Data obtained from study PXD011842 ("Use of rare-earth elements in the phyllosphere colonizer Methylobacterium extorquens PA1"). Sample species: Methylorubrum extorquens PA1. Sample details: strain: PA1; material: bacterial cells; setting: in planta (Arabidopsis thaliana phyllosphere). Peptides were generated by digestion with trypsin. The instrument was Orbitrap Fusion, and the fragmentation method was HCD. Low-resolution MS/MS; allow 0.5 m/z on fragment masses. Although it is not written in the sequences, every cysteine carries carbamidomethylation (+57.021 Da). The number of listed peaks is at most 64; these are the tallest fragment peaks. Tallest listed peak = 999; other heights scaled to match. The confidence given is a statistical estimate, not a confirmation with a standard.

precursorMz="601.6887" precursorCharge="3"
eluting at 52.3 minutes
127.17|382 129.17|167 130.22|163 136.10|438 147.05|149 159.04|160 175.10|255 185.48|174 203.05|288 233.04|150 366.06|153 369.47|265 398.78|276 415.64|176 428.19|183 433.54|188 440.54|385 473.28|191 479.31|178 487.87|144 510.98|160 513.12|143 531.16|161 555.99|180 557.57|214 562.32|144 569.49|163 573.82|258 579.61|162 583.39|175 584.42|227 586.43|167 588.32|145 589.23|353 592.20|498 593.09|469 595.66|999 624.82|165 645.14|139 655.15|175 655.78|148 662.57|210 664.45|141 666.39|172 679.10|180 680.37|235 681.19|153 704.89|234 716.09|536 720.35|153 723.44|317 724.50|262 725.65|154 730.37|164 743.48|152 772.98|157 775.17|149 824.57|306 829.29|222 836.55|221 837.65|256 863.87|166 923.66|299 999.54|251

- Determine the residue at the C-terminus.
  The residue is lysine (K).

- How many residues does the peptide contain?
  A total of 17 residues.

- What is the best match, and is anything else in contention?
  {"GATREPIVVHEGLAILK": "99%"}

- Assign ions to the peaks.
  * 129.17 = b2
* 147.05 = y1
* 440.54 = y8++
* 531.16 = b10++ or y10-H2O++
* 557.57 = y5
* 595.66 = b11++
* 645.14 = y12++
* 680.37 = b13++
* 716.09 = b14++
* 743.48 = y7
* 824.57 = b8
* 829.29 = b16++ or y15-H2O++
* 923.66 = b9

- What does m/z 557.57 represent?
  You are looking at y5 at m/z 557.57, which corresponds to the last 5 residues (LAILK), charge 1+.